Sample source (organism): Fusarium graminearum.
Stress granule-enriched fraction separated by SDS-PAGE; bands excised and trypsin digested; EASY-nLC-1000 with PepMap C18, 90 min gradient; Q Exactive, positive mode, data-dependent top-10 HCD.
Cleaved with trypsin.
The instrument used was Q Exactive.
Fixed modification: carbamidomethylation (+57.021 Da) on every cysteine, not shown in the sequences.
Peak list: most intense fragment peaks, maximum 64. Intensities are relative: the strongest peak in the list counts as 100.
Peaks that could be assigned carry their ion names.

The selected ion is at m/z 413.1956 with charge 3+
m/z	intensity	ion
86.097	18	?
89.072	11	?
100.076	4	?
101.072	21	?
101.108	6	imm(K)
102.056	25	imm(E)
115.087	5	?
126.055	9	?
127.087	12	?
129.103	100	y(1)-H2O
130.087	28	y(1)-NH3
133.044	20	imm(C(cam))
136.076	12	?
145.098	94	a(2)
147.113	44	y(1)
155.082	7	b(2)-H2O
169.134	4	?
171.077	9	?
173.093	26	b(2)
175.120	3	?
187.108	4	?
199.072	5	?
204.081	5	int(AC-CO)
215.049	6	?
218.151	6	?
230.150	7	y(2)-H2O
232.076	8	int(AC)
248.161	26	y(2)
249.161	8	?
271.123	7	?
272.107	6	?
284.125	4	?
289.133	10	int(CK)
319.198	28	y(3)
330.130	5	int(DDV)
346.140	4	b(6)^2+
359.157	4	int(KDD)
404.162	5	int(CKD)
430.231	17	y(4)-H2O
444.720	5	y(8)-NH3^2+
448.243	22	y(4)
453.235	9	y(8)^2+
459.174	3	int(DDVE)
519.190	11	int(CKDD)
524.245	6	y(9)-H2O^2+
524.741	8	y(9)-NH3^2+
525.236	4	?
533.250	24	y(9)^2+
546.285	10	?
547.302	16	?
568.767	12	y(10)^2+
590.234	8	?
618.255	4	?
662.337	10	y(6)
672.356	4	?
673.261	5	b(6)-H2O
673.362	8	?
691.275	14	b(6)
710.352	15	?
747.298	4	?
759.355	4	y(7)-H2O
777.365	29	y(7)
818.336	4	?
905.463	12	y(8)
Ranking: {"TACKDDVEATK": "99%"}
Mods: only the fixed ones; Chemical formula: C49H84N14O21S; Mass error: -0.5 ppm; Explained intensity: 74%; Bonds covered: 10 of 10; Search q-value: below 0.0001; Protein's organism: Gibberella zeae; Measured neutral mass: 1236.565 Da; Order not fixed by the main ion series: none